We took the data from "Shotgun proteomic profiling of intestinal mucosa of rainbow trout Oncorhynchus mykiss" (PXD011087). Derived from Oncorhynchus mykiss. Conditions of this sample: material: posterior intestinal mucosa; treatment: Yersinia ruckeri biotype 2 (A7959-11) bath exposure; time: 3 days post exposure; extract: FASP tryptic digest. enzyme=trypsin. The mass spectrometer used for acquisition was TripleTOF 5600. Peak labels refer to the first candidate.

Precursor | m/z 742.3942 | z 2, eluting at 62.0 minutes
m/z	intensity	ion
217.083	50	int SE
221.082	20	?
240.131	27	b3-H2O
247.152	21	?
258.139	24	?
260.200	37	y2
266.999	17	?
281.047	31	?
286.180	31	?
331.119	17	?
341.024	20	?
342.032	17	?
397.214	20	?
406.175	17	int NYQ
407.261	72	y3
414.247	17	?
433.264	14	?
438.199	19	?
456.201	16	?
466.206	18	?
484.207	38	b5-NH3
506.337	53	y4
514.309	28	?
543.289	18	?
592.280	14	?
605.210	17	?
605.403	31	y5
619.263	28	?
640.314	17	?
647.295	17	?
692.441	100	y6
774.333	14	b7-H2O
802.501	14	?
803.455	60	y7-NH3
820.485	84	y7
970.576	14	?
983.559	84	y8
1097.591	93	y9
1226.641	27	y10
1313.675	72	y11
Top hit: GLSENYQSVVFLK
Chance of being right: 0.99
Could also be: none
Mods: none | Bonds covered: 10 of 12 | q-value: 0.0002 | Measured neutral mass: 1482.774 Da | Residues the ladder does not order: G1-L2, L12-K13